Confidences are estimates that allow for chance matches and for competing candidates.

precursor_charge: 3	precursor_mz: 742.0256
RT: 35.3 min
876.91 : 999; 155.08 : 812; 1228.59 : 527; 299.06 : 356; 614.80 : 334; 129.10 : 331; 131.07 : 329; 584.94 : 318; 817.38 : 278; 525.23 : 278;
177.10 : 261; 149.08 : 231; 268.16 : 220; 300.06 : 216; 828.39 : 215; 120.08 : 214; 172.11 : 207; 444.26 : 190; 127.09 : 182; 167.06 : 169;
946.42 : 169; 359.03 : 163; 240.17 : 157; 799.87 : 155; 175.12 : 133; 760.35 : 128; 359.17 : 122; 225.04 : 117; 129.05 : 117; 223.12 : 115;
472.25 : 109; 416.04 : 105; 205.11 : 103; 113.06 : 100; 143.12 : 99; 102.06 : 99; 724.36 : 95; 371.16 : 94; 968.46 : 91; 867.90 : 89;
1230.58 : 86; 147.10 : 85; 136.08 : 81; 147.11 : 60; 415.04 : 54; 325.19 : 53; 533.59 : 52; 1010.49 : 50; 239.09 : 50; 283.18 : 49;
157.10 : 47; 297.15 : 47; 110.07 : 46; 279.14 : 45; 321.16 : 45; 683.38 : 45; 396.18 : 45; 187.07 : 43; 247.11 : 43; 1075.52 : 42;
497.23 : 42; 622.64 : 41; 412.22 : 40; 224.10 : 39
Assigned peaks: imm. E at 102.06 | imm. F at 120.08 | y1 at 175.12 | a2 at 177.10 | int. PGL at 268.16 | int. PGK at 283.18 | int. GLPG at 325.19 | b4 at 359.17 | int. PSGE at 371.16 | int. PGPSG at 396.18 | int. EPGK at 412.22 | a5 at 444.26 | b5 at 472.25 | int. PGPSGE at 525.23 | y13^2+ at 614.80 | y8 at 760.35 | y17^2+ at 799.87 | y9 at 817.38 | y18^2+ at 828.39 | y19-H2O^2+ at 867.90 | y19^2+ at 876.91 | y10 at 946.42 | y22^2+ at 1010.49 | b12-H2O at 1075.52 | y13 at 1228.59
Top hit: GFPGLPGPSGEPGKQ[Deamidated]GPSGASGER (prob. 90%)
PTMs: deamidation on Q15; Formula: C95H146N28O34; Calculated mass: 2223.0556 Da; Mass error: -0.3 ppm; Backbone bonds with an ion: 10 of 23; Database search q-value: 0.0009; Neutral mass: 2223.055 Da

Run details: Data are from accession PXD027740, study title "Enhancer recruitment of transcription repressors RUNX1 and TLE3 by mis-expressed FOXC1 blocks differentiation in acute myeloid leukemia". Sampled organism(s): Homo sapiens. Conditions of this sample: strain: Fujioka; material: cultured cells, crosslinked nuclear lysate; clinical group: acute myeloid leukemia; treatment: IgG isotype control pull-down; extract: RIME immunoprecipitate. The protease here was trypsin. Peptides were fragmented with HCD and the spectra were recorded on Q Exactive.